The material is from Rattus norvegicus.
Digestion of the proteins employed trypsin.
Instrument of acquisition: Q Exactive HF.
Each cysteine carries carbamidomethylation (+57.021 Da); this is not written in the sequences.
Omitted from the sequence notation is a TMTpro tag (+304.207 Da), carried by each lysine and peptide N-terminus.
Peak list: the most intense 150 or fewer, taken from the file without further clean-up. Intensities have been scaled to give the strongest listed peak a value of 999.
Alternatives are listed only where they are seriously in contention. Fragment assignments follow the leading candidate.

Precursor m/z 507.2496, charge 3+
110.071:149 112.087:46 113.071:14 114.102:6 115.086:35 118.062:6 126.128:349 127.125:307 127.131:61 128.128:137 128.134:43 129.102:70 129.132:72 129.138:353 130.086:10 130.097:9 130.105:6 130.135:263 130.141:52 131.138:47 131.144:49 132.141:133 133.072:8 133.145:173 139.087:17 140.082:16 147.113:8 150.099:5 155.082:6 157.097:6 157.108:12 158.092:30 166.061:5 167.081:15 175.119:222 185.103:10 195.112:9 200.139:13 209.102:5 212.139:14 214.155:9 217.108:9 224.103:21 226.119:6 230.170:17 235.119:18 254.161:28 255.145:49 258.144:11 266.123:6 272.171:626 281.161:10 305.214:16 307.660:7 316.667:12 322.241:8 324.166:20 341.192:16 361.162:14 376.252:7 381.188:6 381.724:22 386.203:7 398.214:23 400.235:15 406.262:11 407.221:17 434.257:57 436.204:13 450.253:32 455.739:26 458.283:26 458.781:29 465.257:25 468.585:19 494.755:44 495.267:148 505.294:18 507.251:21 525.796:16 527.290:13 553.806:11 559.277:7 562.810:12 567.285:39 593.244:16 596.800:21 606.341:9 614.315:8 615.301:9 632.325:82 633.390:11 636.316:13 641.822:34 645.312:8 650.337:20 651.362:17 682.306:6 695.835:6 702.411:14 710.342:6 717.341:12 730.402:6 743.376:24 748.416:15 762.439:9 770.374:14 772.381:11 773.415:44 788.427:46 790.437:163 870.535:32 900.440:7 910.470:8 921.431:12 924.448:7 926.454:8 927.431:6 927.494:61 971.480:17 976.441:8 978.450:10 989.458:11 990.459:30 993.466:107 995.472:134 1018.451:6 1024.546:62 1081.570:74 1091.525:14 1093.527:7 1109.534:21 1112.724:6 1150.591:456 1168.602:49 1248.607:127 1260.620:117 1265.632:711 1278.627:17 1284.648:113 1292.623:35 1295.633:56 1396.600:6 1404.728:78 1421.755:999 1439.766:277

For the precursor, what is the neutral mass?
Neutral mass = 3 × (m/z − 1.00728) = 1518.727 Da.

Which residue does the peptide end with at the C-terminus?
Arginine, i.e. R.

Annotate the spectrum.
110.071 is immonium H, 112.087 is immonium R-NH3, 126.128 is reporter ion, 127.125 is reporter ion, 127.131 is reporter ion, 128.128 is reporter ion, 128.134 is reporter ion, 129.132 is reporter ion, 129.138 is reporter ion, 130.135 is reporter ion, 130.141 is reporter ion, 131.138 is reporter ion, 131.144 is reporter ion, 132.141 is reporter ion, 133.145 is reporter ion, 157.108 is y_1-H2O, 158.092 is y_1-NH3, 175.119 is y_1, 254.161 is y_2-H2O, 255.145 is y_2-NH3, 272.171 is y_2, 305.214 is cleaved tag, 316.667 is y_6-H3PO4(2+), 341.192 is y_3-H3PO4, 398.214 is y_4-H3PO4, 406.262 is a_1, 434.257 is b_1, 455.739 is b_5-NH3(2+), 494.755 is y_9-H3PO4(2+), 495.267 is y_5-H3PO4, 505.294 is b_2, 507.251 is precursor(3+), 593.244 is y_5, 606.341 is a_3, 632.325 is y_6-H3PO4, 762.439 is a_4, 773.415 is b_4-NH3, 788.427 is y_7-H3PO4, 790.437 is b_4, 910.470 is b_5-NH3, 927.494 is b_5, 1024.546 is b_6, 1081.570 is b_7, 1150.591 is b_8-H3PO4

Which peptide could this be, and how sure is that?
EAERHPGS(ph)PR
Estimated probability: 99%